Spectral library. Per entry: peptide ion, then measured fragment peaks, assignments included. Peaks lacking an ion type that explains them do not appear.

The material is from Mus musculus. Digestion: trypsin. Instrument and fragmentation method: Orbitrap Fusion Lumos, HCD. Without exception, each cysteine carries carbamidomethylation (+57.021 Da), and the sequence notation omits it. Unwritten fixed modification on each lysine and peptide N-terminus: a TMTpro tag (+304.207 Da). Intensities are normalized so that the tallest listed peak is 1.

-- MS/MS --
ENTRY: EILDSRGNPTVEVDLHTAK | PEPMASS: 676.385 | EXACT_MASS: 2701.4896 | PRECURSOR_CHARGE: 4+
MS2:
110.071[0.312] imm. H
239.114[0.033] internal HT
251.151[0.096] internal LH
305.215[0.111] intact tag
371.731[0.180] y4-H2O^2
380.736[0.112] y4^2
428.273[0.113] y5-H2O^2
434.258[0.043] b1
437.278[0.057] y5^2
451.321[0.205] y1
519.346[0.053] a2
522.358[0.291] y2
547.342[0.786] b2
595.331[0.064] b8^2
605.398[0.042] y3-H2O
623.406[0.451] y3
643.357[0.105] y15^3
671.878[0.185] parent-H2O^4
672.129[0.150] parent-NH3^4
685.376[0.032] b10-H2O^2
694.039[0.042] b16^3
694.378[0.100] b10^2
727.724[0.035] b17^3
743.915[0.116] b11^2
760.465[0.068] y4
775.454[0.277] b4
808.436[0.165] b12^2
857.971[0.055] b13^2
915.484[1.000] b14^2
972.026[0.269] b15^2
ID confidence: 0.90